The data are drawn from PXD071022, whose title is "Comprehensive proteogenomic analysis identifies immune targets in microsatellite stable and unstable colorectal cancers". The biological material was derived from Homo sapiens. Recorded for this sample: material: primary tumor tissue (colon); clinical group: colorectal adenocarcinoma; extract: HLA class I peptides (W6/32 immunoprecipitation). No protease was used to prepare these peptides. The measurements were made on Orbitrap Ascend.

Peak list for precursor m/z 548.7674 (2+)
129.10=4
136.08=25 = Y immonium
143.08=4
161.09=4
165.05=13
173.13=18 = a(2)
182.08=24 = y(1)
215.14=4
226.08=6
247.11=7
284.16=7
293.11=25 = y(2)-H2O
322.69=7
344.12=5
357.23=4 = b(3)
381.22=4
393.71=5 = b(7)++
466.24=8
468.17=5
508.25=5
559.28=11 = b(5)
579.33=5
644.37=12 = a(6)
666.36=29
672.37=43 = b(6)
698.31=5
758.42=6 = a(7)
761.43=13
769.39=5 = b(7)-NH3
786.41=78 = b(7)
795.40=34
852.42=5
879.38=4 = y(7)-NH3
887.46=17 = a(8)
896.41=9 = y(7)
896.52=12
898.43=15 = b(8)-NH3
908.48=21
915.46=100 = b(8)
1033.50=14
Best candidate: SIRDSLNEY - high
Modified residues: none; Calculated monoisotopic mass: 1095.5197 Da; Mass error: +0.5 ppm; Intensity explained: 64%; Bonds covered: 6 of 8; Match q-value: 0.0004; Species: Homo sapiens
Probably mixed in: STLESIYQR/2 at m/z 548.79, with y(3) 466.24, y(4) 579.33, y(5) 666.36, y(6) 795.40, y(7) 908.48